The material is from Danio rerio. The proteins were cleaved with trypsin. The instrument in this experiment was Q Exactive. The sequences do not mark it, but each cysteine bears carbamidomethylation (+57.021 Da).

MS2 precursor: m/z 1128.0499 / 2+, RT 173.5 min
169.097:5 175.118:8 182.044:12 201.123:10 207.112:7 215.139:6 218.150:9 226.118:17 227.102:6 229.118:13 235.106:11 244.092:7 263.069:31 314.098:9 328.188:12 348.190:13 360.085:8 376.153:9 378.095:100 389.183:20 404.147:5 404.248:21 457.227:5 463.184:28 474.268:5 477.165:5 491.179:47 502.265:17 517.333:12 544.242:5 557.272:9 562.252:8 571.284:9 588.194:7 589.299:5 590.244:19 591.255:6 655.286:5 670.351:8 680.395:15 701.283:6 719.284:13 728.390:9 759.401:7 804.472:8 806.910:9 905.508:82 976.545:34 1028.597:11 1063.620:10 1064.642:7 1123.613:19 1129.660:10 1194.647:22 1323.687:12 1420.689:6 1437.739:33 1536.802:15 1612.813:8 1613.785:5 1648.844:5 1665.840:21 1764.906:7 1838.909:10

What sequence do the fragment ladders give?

The neutral mass is 2254.085 Da for the 2+ precursor at m/z 1128.0499.

From the C-terminus, the y series, with water plus one proton (19.018) as its origin:
y2 218.150: +199.132 = a mass that would fit A + K
y(n) 404.248: +186.098 = a mass that would fit W, or S + V
y(n) 517.333: +113.085 = L/I
y(n) 680.395: +163.062 = Y
y(n) 905.508: +225.113 = a mass that would fit P + Q
y(n) 976.545: +71.037 = A
y(n) 1123.613: +147.068 = F
y(n) 1194.647: +71.034 = A
y(n) 1323.687: +129.040 = E
y(n) 1437.739: +114.052 = N
y(n) 1536.802: +99.063 = V
y(n) 1665.840: +129.038 = E
y(n) 1764.906: +99.066 = V
Delta mass, final y ion to intact peptide (MH+): 490.19 = an unassigned stretch

The b-ion series, read from the N-terminus, with a start of 1.007 (one proton):
b2 263.069: +262.062 = a mass that would fit D + M(+15.99), or M + M
b3 378.095: +115.026 = D
b4 491.179: +113.084 = L/I
b5 590.244: +99.065 = V
b6 719.284: +129.040 = E

What the steps support is <gap 262.062>DLVEVNEAFA<gap 225.113>YL<gap 186.098><gap 199.132>; they leave the rest open. Mass does not tell L from I, so L stands for either.

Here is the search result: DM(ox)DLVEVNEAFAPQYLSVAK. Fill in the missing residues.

Gap 262.062 -> DM(ox) (262.062)
Gap 225.113 -> PQ (225.111)
Gap 186.098 -> SV (186.100)
Gap 199.132 -> AK (199.132)
Total: 2254.083 Da calculated, 2254.085 Da from the precursor.

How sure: 99%
Peaks accounted for: internal AP 169.097 | y2-NH3 201.123 | y2 218.150 | internal PQ 226.118 | internal DL 229.118 | internal NE 244.092 | b2 263.069 | b3-CH4SO 314.098 | internal DLV 328.188 | b3-H2O 360.085 | internal M(ox)DL 376.153 | b3 378.095 | internal PQY 389.183 | y4 404.248 | internal DLVE 457.227 | a4 463.184 | b4 491.179 | internal PQYL 502.265 | y5 517.333 | a5 562.252 | internal PQYLS 589.299 | b5 590.244 | y6 680.395 | b6-H2O 701.283 | b6 719.284 | y8 905.508 | y9 976.545 | y10 1123.613 | y11 1194.647 | y12 1323.687 | y13 1437.739 | y14 1536.802 | y15 1665.840 | y16 1764.906